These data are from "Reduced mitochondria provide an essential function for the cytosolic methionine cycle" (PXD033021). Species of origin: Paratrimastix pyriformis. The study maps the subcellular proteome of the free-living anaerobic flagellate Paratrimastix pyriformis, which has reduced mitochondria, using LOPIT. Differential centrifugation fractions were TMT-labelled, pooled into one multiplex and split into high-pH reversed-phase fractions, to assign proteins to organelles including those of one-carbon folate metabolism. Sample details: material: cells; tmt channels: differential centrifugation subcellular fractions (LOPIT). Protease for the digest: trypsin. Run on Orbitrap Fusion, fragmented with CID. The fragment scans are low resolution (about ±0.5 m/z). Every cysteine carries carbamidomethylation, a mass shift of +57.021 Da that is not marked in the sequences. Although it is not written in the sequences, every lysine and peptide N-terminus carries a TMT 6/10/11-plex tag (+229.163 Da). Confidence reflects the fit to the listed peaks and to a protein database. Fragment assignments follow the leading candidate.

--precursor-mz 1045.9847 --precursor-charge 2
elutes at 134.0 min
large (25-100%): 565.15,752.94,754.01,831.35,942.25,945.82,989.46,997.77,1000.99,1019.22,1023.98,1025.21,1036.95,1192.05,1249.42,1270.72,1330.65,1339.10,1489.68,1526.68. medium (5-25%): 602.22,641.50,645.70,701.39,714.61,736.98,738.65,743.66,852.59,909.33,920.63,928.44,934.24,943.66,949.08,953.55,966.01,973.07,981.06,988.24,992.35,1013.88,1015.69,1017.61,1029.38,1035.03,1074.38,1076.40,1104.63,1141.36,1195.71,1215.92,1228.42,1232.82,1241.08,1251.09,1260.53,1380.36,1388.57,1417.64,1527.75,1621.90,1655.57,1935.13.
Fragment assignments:
1526.68 b12
565.15 y4
831.35 b7
1489.68 y12
1036.95 precursor-H2O²⁺
1017.61 b8
1388.57 y11
1074.38 y8
602.22 b4
1104.63 b9
1655.57 b13
1527.75 b12+i
1260.53 y9
ID: GLAMTGAWSCFDEFNR 90%
Molecular formula: C89[13C]4H136N23[15N]O27S2
Monoisotopic mass: 2089.9553 Da
Error: -0.2 ppm
Intensity explained: 21%
Observed mass: 2089.955 Da